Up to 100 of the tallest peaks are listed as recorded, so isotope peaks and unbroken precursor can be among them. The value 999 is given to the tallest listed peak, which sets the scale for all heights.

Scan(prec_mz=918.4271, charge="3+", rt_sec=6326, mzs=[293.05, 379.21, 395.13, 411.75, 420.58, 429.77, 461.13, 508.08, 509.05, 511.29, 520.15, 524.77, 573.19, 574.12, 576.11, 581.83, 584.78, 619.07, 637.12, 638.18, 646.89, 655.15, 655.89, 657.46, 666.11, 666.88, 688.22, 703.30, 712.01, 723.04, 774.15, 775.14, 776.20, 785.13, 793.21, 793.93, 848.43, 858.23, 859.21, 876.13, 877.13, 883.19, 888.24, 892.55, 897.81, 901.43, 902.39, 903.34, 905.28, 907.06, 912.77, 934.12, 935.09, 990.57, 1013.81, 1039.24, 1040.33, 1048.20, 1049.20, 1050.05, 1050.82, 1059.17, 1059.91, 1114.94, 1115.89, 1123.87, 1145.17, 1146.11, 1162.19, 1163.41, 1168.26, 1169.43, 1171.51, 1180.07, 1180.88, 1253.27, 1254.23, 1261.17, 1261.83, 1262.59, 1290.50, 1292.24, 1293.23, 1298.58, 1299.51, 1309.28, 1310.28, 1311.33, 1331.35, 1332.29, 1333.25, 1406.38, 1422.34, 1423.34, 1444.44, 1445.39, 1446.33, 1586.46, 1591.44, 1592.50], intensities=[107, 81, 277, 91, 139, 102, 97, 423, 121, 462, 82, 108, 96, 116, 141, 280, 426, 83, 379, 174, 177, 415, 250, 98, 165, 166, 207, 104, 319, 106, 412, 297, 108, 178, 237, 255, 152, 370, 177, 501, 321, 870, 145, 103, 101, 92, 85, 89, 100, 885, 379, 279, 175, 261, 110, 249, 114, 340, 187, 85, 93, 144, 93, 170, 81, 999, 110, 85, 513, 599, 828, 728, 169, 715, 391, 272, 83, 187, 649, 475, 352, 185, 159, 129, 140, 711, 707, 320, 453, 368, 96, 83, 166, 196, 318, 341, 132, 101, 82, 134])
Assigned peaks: 461.13: b2, 508.08: y4, 509.05: y4 isotope, 574.12: b3, 619.07: y5-18, 637.12: y5, 638.18: y5 isotope, 655.15: y10^2, 688.22: b4, 712.01: y11^2, 774.15: y6, 793.21: y12^2, 858.23: y13^2 or b6-18, 876.13: b6, 877.13: b6 isotope, 934.12: y7, 935.09: y7 isotope, 1039.24: b7, 1040.33: b7 isotope, 1048.20: y8, 1049.20: y8 isotope, 1123.87: b16^2, 1162.19: y9, 1168.26: b8, 1169.43: b8 isotope, 1180.07: b17^2, 1261.83: b18^2, 1309.28: y10, 1310.28: y10 isotope, 1331.35: b9, 1332.29: b9 isotope, 1422.34: y11, 1444.44: b10, 1445.39: b10 isotope, 1591.44: b11
Best candidate: (tmt)-AC(cam)LNSTYEYIFNNC(cam)HELYGR (99%)
Mods: a TMT 6/10/11-plex tag on the N-terminus, carbamidomethylation on C2 and carbamidomethylation on C14 | Chemical formula: C118[13C]4H178N31[15N]O37S2 | Monoisotopic mass: 2752.2577 Da | Share of listed intensity explained: 50% | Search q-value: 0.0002 | Protein's organism: Mus musculus | Measured neutral mass: 2752.259 Da | Stretches of unproven order: A1-C2, S5-T6, G19-R20

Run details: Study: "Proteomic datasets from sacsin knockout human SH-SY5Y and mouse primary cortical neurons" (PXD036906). Source species: Mus musculus. enzyme=trypsin. Fragmentation = CID. Low-resolution MS/MS; allow 0.5 m/z on fragment masses.